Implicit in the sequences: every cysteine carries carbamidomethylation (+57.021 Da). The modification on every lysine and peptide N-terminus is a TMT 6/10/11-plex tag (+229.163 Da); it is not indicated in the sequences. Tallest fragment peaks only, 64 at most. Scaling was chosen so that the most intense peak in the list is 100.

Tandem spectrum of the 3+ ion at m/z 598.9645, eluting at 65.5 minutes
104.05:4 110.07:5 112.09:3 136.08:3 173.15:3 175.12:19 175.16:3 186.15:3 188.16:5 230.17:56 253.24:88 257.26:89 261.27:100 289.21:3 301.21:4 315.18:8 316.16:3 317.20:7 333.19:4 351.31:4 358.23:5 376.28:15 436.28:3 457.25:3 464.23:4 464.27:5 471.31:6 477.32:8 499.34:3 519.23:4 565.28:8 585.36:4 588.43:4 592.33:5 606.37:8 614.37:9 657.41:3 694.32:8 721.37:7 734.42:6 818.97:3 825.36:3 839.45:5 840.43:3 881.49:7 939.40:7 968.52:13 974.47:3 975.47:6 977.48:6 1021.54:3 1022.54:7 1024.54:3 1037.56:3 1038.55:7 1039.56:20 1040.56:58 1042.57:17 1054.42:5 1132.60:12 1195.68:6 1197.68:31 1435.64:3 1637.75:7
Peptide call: AGLNRDNMETMSAR - 90%
PTMs: only the fixed ones | Source protein: Uncharacterized protein (MGAL_10B077567, A0A8B6HIW0) | Species: Mytilus galloprovincialis
Peak labels: 104.05 -> Imm-M | 112.09 -> Imm-R-NH3 | 175.12 -> y1+ | 230.17 -> tag ion | 301.21 -> b1+ | 315.18 -> y3-H2O+ | 316.16 -> y3-NH3+ | 333.19 -> y3+ | 358.23 -> b2+ | 464.23 -> y4+ | 471.31 -> b3+ | 565.28 -> y5+ | 585.36 -> b4+ | 694.32 -> y6+ | 825.36 -> y7+ | 839.45 -> b6-NH3+ | 939.40 -> y8+ | 1054.42 -> y9+

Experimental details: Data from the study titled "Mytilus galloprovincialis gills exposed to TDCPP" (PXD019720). In terms of species, the sample is from Mytilus galloprovincialis. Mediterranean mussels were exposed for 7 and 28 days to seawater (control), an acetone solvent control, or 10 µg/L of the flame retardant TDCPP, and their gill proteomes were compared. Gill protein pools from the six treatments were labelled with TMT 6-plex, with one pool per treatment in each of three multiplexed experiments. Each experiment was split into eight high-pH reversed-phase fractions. Conditions of this sample: run type: fraction series; material: gills; mixed conditions: control, solvent control (acetone) and TDCPP 10 µg/L at 7 and 28 days; extract: high pH reversed-phase peptide fraction; fraction: fraction 4. The enzyme used for digestion was trypsin. Acquisition was done on LTQ Orbitrap Elite.